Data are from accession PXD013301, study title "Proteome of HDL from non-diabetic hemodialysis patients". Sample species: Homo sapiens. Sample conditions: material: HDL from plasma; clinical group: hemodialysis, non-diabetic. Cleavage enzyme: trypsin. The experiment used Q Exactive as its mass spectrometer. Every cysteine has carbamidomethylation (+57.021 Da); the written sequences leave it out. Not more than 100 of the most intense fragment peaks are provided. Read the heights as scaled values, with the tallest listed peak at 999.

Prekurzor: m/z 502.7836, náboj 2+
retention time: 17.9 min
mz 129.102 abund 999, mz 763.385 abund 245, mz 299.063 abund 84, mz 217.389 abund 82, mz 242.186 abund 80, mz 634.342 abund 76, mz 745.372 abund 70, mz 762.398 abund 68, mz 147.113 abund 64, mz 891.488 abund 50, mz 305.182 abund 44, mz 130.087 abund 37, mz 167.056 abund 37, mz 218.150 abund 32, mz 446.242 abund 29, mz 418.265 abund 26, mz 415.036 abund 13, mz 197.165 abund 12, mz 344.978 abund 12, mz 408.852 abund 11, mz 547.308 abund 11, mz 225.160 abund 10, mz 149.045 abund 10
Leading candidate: IKQ[+0.9840]SELSAK [confident]
Elemental formula: C43H77N11O16
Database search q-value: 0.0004
Protein: Apolipoprotein C-I (APOC1, P02654)
Residues: 55-63
Observed mass: 1003.553 Da
Residues whose order the peaks leave open: none
Identified fragments:
- 129.102: y1-H2O
- 130.087: y1-NH3
- 147.113: y1
- 218.150: y2
- 225.160: b2-NH3
- 242.186: b2
- 305.182: y3
- 418.265: y4
- 446.242: y8 2+
- 547.308: y5
- 634.342: y6
- 745.372: y7-H2O
- 763.385: y7